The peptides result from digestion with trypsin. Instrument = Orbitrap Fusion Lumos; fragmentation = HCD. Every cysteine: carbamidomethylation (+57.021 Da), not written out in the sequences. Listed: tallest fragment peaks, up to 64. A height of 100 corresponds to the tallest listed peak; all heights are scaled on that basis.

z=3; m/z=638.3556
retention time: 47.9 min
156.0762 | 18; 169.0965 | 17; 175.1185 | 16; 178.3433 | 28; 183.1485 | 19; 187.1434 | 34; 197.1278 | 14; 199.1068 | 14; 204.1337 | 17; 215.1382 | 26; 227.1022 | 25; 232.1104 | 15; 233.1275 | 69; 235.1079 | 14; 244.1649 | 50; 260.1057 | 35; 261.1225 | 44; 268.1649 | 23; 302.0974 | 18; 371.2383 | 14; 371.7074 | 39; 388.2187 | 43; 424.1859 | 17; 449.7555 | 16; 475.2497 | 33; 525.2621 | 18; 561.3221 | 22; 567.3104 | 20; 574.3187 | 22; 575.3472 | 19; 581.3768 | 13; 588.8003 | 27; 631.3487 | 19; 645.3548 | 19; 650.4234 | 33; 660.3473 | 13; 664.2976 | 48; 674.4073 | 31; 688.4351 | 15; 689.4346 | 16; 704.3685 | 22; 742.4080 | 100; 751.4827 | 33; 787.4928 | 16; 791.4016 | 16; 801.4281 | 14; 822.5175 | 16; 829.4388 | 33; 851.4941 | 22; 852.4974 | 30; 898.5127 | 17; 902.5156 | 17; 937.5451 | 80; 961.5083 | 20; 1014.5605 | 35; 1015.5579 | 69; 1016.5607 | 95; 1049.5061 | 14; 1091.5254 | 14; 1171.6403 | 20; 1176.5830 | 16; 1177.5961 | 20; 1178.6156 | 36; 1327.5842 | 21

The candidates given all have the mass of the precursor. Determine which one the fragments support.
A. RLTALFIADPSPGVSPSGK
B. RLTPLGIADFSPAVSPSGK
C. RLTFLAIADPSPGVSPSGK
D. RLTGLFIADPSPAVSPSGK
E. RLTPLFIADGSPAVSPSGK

B

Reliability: 99%
Marked peaks: [(204.1337, "y2"), (268.1649, "int PLG"), (371.2383, "b3"), (371.7074, "y8^2"), (388.2187, "y4"), (475.2497, "y5"), (567.3104, "int PLGIAD"), (574.3187, "y6"), (581.3768, "b5"), (645.3548, "y7"), (742.4080, "y8"), (751.4827, "b7"), (822.5175, "b8"), (829.4388, "y9"), (937.5451, "b9"), (1091.5254, "y11"), (1171.6403, "b11")]
Another precursor seems to contribute: VCNDILSVIDK/2 at m/z 638.34, with b2 260.1057, y5 561.3221, y6 674.4073, y7 787.4928, y8 902.5156, y9 1016.5607, y10 1176.5830